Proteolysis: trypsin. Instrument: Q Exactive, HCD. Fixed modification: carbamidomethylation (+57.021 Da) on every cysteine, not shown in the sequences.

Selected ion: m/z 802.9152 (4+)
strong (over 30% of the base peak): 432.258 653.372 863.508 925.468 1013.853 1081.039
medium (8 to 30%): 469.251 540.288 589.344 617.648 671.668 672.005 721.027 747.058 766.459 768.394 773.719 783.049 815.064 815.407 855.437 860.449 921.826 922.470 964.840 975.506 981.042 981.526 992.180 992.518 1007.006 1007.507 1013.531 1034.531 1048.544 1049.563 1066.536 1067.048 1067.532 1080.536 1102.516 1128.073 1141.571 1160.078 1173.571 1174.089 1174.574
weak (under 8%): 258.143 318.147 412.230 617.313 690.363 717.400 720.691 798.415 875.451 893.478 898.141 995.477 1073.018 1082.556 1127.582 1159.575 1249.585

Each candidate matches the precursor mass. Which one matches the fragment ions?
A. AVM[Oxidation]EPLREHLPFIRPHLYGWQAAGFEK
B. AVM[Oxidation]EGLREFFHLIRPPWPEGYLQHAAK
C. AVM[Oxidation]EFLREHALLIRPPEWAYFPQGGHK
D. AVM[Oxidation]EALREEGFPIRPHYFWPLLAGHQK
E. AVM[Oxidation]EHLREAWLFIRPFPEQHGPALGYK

The answer is D. In terms of matched b and y ions, the counts are 2 for A, 3 for B, 2 for C, 18 for D and 3 for E.

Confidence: firm, 99%
Fragment assignments:
y2-17: 258.143
b3: 318.147
y3: 412.230
y8(2+): 432.258
y4: 469.251
y5: 540.288
int. PLLAGH: 589.344
b16(3+): 617.313
b16(3+) iso1: 617.648
y6: 653.372
b17(3+): 671.668
b17(3+) iso1: 672.005
b18(3+): 720.691
y7: 766.459
p-18(4+): 798.415
b20(3+): 815.064
y8: 863.508
b16(2+): 925.468
b17(2+): 1007.006
b17(2+) iso1: 1007.507
b18(2+): 1080.536
b18(2+) iso1: 1081.039
b10: 1102.516
b19(2+): 1173.571
b11: 1249.585